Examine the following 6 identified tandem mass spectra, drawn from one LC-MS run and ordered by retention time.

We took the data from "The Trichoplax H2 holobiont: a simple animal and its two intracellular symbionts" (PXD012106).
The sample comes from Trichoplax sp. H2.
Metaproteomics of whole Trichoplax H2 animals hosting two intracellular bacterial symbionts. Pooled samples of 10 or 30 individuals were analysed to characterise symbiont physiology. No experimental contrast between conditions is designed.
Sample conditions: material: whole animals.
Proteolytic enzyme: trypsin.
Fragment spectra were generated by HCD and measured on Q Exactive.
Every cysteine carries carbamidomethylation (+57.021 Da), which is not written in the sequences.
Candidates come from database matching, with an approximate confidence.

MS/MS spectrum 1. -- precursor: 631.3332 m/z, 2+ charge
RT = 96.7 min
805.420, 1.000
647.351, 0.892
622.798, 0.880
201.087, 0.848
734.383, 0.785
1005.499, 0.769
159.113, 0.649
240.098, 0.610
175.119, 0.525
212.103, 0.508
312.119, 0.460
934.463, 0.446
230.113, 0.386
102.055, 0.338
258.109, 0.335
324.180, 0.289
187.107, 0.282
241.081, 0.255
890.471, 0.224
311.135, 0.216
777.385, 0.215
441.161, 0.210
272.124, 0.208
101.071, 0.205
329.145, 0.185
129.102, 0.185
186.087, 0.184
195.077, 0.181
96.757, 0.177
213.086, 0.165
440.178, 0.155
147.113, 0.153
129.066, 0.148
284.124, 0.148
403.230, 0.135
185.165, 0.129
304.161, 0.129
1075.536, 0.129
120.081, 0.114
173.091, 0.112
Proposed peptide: SVGQICTQLQK (prob. 90%)
PTMs: only the fixed ones
Order not fixed by the main ion series: S1-V2, G3-Q4, C6-Q10
Assignments:
805.420, 1.000 [n/a]
647.351, 0.892 [n/a]
622.798, 0.880 [n/a]
201.087, 0.848 [n/a]
734.383, 0.785 [n/a]
1005.499, 0.769 [n/a]
159.113, 0.649 [a2]
240.098, 0.610 [n/a]
175.119, 0.525 [n/a]
212.103, 0.508 [n/a]
312.119, 0.460 [n/a]
934.463, 0.446 [n/a]
230.113, 0.386 [n/a]
102.055, 0.338 [n/a]
258.109, 0.335 [n/a]
324.180, 0.289 [n/a]
187.107, 0.282 [b2]
241.081, 0.255 [n/a]
890.471, 0.224 [y7]
311.135, 0.216 [n/a]
777.385, 0.215 [y6]
441.161, 0.210 [n/a]
272.124, 0.208 [n/a]
101.071, 0.205 [Q immonium]
329.145, 0.185 [n/a]
129.102, 0.185 [y1-H2O]
186.087, 0.184 [n/a]
195.077, 0.181 [n/a]
96.757, 0.177 [n/a]
213.086, 0.165 [n/a]
440.178, 0.155 [n/a]
147.113, 0.153 [y1]
129.066, 0.148 [n/a]
284.124, 0.148 [n/a]
403.230, 0.135 [n/a]
185.165, 0.129 [n/a]
304.161, 0.129 [n/a]
1075.536, 0.129 [y9]
120.081, 0.114 [n/a]
173.091, 0.112 [n/a]
Probable co-eluting peptide: QEAEASPFVER (2+, m/z 631.80): y1 175.119, b2 258.109, y2 304.161, b3 329.145, y3 403.230, y5 647.351, y6 734.383, y7 805.420, y8 934.463, y9 1005.499

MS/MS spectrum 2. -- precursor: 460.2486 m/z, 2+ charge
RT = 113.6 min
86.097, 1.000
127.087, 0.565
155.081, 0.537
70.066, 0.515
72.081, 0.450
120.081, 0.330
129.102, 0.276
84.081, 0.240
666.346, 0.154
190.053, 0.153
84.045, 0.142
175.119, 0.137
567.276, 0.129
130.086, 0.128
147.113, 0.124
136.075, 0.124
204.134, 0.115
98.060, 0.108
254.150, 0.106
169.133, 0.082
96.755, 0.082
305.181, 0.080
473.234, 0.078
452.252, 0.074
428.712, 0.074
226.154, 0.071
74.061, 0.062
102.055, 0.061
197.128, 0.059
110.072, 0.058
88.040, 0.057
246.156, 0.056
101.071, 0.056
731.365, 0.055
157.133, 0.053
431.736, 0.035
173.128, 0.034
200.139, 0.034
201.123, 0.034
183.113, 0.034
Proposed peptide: GPVVDFTGK (prob. 99%)
PTMs: none
Order not fixed by the main ion series: none
Assignments:
86.097, 1.000 [n/a]
127.087, 0.565 [a2]
155.081, 0.537 [b2]
70.066, 0.515 [P immonium]
72.081, 0.450 [V immonium]
120.081, 0.330 [F immonium]
129.102, 0.276 [y1-H2O]
84.081, 0.240 [K-NH3 immonium]
666.346, 0.154 [y6]
190.053, 0.153 [n/a]
84.045, 0.142 [n/a]
175.119, 0.137 [n/a]
567.276, 0.129 [y5]
130.086, 0.128 [y1-NH3]
147.113, 0.124 [y1]
136.075, 0.124 [n/a]
204.134, 0.115 [y2]
98.060, 0.108 [n/a]
254.150, 0.106 [b3]
169.133, 0.082 [internal PV-CO]
96.755, 0.082 [n/a]
305.181, 0.080 [y3]
473.234, 0.078 [n/a]
452.252, 0.074 [y4]
428.712, 0.074 [n/a]
226.154, 0.071 [a3]
74.061, 0.062 [T immonium]
102.055, 0.061 [n/a]
197.128, 0.059 [internal PV]
110.072, 0.058 [n/a]
88.040, 0.057 [D immonium]
246.156, 0.056 [n/a]
101.071, 0.056 [n/a]
731.365, 0.055 [n/a]
157.133, 0.053 [n/a]
431.736, 0.035 [y8++]
173.128, 0.034 [n/a]
200.139, 0.034 [n/a]
201.123, 0.034 [n/a]
183.113, 0.034 [n/a]

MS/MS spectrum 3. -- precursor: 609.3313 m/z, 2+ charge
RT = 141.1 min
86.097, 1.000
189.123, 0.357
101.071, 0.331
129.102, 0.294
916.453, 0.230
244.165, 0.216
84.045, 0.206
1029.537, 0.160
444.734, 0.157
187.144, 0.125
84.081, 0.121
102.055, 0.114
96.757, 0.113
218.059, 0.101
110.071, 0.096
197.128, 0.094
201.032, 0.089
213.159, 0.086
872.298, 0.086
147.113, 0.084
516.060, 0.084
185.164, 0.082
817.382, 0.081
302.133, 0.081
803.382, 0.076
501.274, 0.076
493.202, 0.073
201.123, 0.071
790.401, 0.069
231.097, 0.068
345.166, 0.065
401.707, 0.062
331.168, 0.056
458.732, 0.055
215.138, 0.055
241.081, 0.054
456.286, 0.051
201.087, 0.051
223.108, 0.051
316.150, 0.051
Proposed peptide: IKDVGGSCVLVA (prob. 90%)
PTMs: only the fixed ones
Order not fixed by the main ion series: I1-V4, G5-C8, V11-A12
Assignments:
86.097, 1.000 [L/I immonium]
189.123, 0.357 [y2]
101.071, 0.331 [n/a]
129.102, 0.294 [n/a]
916.453, 0.230 [b9]
244.165, 0.216 [n/a]
84.045, 0.206 [n/a]
1029.537, 0.160 [b10]
444.734, 0.157 [n/a]
187.144, 0.125 [n/a]
84.081, 0.121 [K-NH3 immonium]
102.055, 0.114 [n/a]
96.757, 0.113 [n/a]
218.059, 0.101 [n/a]
110.071, 0.096 [n/a]
197.128, 0.094 [n/a]
201.032, 0.089 [n/a]
213.159, 0.086 [n/a]
872.298, 0.086 [n/a]
147.113, 0.084 [n/a]
516.060, 0.084 [n/a]
185.164, 0.082 [n/a]
817.382, 0.081 [b8]
302.133, 0.081 [n/a]
803.382, 0.076 [n/a]
501.274, 0.076 [n/a]
493.202, 0.073 [n/a]
201.123, 0.071 [n/a]
790.401, 0.069 [n/a]
231.097, 0.068 [n/a]
345.166, 0.065 [n/a]
401.707, 0.062 [n/a]
331.168, 0.056 [n/a]
458.732, 0.055 [b9++]
215.138, 0.055 [n/a]
241.081, 0.054 [n/a]
456.286, 0.051 [b4]
201.087, 0.051 [n/a]
223.108, 0.051 [n/a]
316.150, 0.051 [n/a]

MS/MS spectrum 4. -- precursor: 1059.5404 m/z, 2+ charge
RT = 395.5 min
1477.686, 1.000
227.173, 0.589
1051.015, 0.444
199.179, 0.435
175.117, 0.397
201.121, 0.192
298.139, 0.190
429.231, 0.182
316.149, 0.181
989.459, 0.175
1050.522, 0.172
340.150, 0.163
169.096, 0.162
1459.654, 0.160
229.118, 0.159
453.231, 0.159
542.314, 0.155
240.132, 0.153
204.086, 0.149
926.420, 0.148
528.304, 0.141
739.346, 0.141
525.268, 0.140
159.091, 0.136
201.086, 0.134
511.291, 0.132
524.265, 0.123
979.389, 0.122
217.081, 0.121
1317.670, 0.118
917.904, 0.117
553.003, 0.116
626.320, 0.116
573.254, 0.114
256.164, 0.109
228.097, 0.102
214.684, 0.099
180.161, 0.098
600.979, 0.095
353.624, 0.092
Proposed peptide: LIVTDVPEYVFTDDGHGLK (prob. 90%)
PTMs: none
Order not fixed by the main ion series: V3-D5, P7-V10, F11-D13, G15-K19
Assignments:
1477.686, 1.000 [y13]
227.173, 0.589 [b2]
1051.015, 0.444 [precursor-NH3++]
199.179, 0.435 [a2]
175.117, 0.397 [n/a]
201.121, 0.192 [internal VT]
298.139, 0.190 [internal VTD-H2O]
429.231, 0.182 [internal IVTD]
316.149, 0.181 [internal VTD]
989.459, 0.175 [y9]
1050.522, 0.172 [precursor-H2O++]
340.150, 0.163 [n/a]
169.096, 0.162 [n/a]
1459.654, 0.160 [n/a]
229.118, 0.159 [n/a]
453.231, 0.159 [n/a]
542.314, 0.155 [b5]
240.132, 0.153 [n/a]
204.086, 0.149 [n/a]
926.420, 0.148 [n/a]
528.304, 0.141 [n/a]
739.346, 0.141 [y13++]
525.268, 0.140 [n/a]
159.091, 0.136 [n/a]
201.086, 0.134 [n/a]
511.291, 0.132 [y5]
524.265, 0.123 [n/a]
979.389, 0.122 [n/a]
217.081, 0.121 [internal TD]
1317.670, 0.118 [n/a]
917.904, 0.117 [n/a]
553.003, 0.116 [n/a]
626.320, 0.116 [y6]
573.254, 0.114 [n/a]
256.164, 0.109 [n/a]
228.097, 0.102 [n/a]
214.684, 0.099 [n/a]
180.161, 0.098 [n/a]
600.979, 0.095 [n/a]
353.624, 0.092 [n/a]

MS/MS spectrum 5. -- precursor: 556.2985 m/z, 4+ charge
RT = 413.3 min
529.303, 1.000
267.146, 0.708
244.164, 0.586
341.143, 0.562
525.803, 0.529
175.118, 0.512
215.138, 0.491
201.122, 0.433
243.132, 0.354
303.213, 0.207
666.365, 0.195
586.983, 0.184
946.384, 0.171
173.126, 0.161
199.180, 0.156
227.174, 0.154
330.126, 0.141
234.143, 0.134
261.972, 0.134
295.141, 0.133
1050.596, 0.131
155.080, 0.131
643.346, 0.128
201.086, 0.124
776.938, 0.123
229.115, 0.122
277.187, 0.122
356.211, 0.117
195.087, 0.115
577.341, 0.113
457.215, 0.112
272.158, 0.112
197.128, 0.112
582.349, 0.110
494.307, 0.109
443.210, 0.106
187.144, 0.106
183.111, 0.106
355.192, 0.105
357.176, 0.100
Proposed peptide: FFLGHNDDIISLALHPEKR (prob. 90%)
PTMs: none
Order not fixed by the main ion series: L3-I9, S11-L14, P16-E17
Assignments:
529.303, 1.000 [y4]
267.146, 0.708 [a2]
244.164, 0.586 [n/a]
341.143, 0.562 [n/a]
525.803, 0.529 [y9++]
175.118, 0.512 [y1]
215.138, 0.491 [n/a]
201.122, 0.433 [n/a]
243.132, 0.354 [n/a]
303.213, 0.207 [y2]
666.365, 0.195 [y5]
586.983, 0.184 [n/a]
946.384, 0.171 [n/a]
173.126, 0.161 [n/a]
199.180, 0.156 [n/a]
227.174, 0.154 [n/a]
330.126, 0.141 [n/a]
234.143, 0.134 [n/a]
261.972, 0.134 [n/a]
295.141, 0.133 [b2]
1050.596, 0.131 [y9]
155.080, 0.131 [n/a]
643.346, 0.128 [y17+++]
201.086, 0.124 [n/a]
776.938, 0.123 [n/a]
229.115, 0.122 [n/a]
277.187, 0.122 [n/a]
356.211, 0.117 [n/a]
195.087, 0.115 [n/a]
577.341, 0.113 [n/a]
457.215, 0.112 [n/a]
272.158, 0.112 [internal SLA]
197.128, 0.112 [n/a]
582.349, 0.110 [y10++]
494.307, 0.109 [n/a]
443.210, 0.106 [n/a]
187.144, 0.106 [n/a]
183.111, 0.106 [n/a]
355.192, 0.105 [n/a]
357.176, 0.100 [n/a]

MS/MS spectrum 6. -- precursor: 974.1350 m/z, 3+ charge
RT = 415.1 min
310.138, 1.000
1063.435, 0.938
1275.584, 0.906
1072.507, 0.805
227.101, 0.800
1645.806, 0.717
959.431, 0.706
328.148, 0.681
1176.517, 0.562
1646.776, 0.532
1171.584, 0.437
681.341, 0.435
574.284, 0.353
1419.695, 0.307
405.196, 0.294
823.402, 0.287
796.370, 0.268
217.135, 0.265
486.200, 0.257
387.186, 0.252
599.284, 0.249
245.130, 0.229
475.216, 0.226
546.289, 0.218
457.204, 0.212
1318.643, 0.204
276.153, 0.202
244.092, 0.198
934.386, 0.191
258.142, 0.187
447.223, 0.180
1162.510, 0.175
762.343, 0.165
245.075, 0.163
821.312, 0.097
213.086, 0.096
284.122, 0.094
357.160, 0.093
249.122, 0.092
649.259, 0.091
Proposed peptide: IPCVEYGDEIVPETFVIYDYLEEK (prob. 99%)
PTMs: only the fixed ones
Order not fixed by the main ion series: I1-E5, G7-D8, P12-E13, Y20-L21, E23-K24
Assignments:
310.138, 1.000 [internal PET-H2O]
1063.435, 0.938 [b9]
1275.584, 0.906 [b11]
1072.507, 0.805 [y8]
227.101, 0.800 [internal PE]
1645.806, 0.717 [y13]
959.431, 0.706 [y7]
328.148, 0.681 [internal PET]
1176.517, 0.562 [b10]
1646.776, 0.532 [n/a]
1171.584, 0.437 [y9]
681.341, 0.435 [y5]
574.284, 0.353 [internal PETFV]
1419.695, 0.307 [y11]
405.196, 0.294 [y3]
823.402, 0.287 [y13++]
796.370, 0.268 [y6]
217.135, 0.265 [n/a]
486.200, 0.257 [internal PCVE]
387.186, 0.252 [y3-H2O]
599.284, 0.249 [b5]
245.130, 0.229 [n/a]
475.216, 0.226 [internal PETF]
546.289, 0.218 [n/a]
457.204, 0.212 [n/a]
1318.643, 0.204 [y10]
276.153, 0.202 [y2]
244.092, 0.198 [n/a]
934.386, 0.191 [b8]
258.142, 0.187 [y2-H2O]
447.223, 0.180 [n/a]
1162.510, 0.175 [n/a]
762.343, 0.165 [b6]
245.075, 0.163 [internal DE]
821.312, 0.097 [n/a]
213.086, 0.096 [n/a]
284.122, 0.094 [n/a]
357.160, 0.093 [internal PCV]
249.122, 0.092 [internal TF]
649.259, 0.091 [internal PCVEY]